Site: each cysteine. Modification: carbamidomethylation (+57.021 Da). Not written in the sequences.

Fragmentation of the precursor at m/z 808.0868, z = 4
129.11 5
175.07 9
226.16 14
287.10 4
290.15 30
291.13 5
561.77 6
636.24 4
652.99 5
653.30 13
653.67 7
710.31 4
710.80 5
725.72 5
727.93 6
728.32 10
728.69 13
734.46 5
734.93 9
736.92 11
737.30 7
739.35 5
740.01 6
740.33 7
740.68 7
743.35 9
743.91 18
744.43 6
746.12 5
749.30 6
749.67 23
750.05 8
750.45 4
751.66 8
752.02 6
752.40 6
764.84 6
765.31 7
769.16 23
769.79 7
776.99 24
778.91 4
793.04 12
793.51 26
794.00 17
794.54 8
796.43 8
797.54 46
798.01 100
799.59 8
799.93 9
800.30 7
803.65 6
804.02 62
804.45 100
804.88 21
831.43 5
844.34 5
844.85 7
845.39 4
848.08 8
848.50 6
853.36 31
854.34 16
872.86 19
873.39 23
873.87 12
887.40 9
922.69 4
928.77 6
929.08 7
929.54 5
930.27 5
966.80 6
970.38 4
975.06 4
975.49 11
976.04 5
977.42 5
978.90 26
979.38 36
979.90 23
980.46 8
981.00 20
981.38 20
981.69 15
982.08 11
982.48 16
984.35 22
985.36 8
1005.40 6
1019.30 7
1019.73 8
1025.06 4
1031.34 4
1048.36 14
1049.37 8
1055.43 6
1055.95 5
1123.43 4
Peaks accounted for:
  175.07 y1
  290.15 y2
  739.35 y6
  853.36 y8
  984.35 y9
  844.34 y18++
  872.86 y19++
  979.38 y21++
  728.32 y23+++
  287.10 b2
  977.42 b7
  1048.36 b8
  743.35 b12++
  1123.43 b22++
  749.67 b22+++
  1031.34 b8-NH3
  854.34 y8 isotope
  985.36 y9 isotope
  1049.37 b8 isotope
Plausible peptides:
1. [Carbamyl]-NECNQCKAPKPDGPGGGPGGSHMGGNYGDDR, probability 65%

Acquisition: Derived from Homo sapiens. The sample was digested using trypsin. Instrument = Orbitrap Fusion Lumos; fragmentation = HCD. Fragment tolerance: 0.5 m/z.